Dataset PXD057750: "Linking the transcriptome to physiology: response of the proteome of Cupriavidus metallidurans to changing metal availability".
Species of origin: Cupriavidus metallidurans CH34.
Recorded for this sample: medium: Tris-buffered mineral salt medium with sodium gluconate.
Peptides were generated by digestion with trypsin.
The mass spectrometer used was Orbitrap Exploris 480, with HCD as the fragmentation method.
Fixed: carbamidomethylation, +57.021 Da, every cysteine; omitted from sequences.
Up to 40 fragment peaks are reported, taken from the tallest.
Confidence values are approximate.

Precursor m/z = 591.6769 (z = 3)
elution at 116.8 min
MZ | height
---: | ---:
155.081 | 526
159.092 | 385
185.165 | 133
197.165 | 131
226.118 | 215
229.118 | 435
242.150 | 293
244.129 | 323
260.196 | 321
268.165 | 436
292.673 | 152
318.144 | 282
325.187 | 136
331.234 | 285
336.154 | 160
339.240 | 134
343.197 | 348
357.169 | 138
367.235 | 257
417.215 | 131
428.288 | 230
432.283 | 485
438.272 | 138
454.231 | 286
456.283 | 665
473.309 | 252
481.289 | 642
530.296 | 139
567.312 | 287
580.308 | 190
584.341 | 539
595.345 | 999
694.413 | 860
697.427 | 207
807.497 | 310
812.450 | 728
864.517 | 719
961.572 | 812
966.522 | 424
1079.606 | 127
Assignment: KDVIQLDPGLVYTALK - 0.99
Modifications: none
Elemental formula: C82H137N19O24
Calculated mass: 1772.0084 Da
Mass error: +0.3 ppm
Explained intensity: 90%
Backbone bonds with an ion: 13 of 15
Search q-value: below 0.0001
Taxon: Cupriavidus metallidurans
Residues whose order the peaks leave open: K1-D2, L15-K16
Assignments: 595.345 is y5 | 694.413 is y6 | 961.572 is y9 | 812.450 is b7 | 864.517 is y8 | 456.283 is b4 | 481.289 is y9++ | 584.341 is b5 | 155.081 is internal PG | 432.283 is y4 | 268.165 is internal PGL | 229.118 is internal LD | 966.522 is b9 | 343.197 is b3 | 244.129 is b2 | 260.196 is y2 | 807.497 is y7 | 242.150 is internal IQ | 567.312 is b5-NH3 | 454.231 is internal QLDP | 331.234 is y3 | 318.144 is internal YTA-H2O | 367.235 is internal PGLV | 428.288 is a4 | 226.118 is b2-H2O | 697.427 is b6 | 336.154 is internal YTA | 292.673 is b5++ | 530.296 is internal PGLVY | 438.272 is b4-H2O | 325.187 is b3-H2O | 1079.606 is b10